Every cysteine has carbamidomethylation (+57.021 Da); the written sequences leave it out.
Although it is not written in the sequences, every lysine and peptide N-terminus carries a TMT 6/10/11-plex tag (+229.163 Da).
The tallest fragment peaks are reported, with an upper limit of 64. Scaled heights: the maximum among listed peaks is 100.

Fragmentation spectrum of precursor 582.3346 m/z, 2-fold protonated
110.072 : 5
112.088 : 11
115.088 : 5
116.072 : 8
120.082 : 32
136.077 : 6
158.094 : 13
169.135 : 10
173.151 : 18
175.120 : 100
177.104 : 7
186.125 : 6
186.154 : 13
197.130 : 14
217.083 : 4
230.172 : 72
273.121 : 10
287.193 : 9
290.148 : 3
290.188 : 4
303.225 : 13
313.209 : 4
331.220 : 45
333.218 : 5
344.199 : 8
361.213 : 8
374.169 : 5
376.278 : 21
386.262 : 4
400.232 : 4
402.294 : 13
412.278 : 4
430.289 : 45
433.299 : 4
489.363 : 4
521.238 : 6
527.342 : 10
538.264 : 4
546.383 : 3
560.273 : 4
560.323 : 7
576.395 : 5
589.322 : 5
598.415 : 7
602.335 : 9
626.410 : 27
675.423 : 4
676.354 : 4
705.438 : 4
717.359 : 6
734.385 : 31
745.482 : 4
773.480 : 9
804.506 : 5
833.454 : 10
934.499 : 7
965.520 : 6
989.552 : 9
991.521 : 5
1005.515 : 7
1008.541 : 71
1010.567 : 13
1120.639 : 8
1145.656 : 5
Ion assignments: 175.120: y1 +R, 290.148: y2 +D, 538.264: y4 +FT, 734.385: y6 +PV, 833.454: y7 +V, 331.220: b1 +T, 430.289: b2 +V, 527.342: b3 +P, 626.410: b4 +V, 773.480: b5 +F, 989.552: b7 +TD, 158.094: y1-NH3, 273.121: y2-NH3, 374.169: y3-NH3, 521.238: y4-NH3, 717.359: y6-NH3, 412.278: b2-H2O, 303.225: a1, 402.294: a2, 598.415: a4, 745.482: a5, 169.135: int VP-CO, 197.130: int VP, 217.083: int TD, 344.199: int PVF, 560.273: int PVFTD, 112.088: immonium R-NH3, 120.082: immonium F, 230.172: cleaved tag
Top hit: TVPVFTDR - 0.99
Calculated monoisotopic mass: 1162.6549 Da; Error: -0.2 ppm; Explained intensity: 64%; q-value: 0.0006; Source protein: N-acetyl-gamma-glutamyl-phosphate reductase (argC1, Q0KF49); Protein positions: 211-218; Cleavage: one end was not made by the enzyme; Order not fixed by the main ion series: none

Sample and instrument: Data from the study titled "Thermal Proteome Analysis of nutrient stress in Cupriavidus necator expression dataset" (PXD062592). Source species: Cupriavidus necator H16. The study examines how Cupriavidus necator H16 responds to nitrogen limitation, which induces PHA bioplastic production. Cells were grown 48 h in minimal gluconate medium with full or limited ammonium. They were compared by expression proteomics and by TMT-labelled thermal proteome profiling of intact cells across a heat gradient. Recorded for this sample: strain: H16; material: cells. Proteolysis: trypsin. Acquisition was done on Q Exactive. Multiply charged fragments may be listed at their singly charged m/z, since the data were charge-deconvoluted.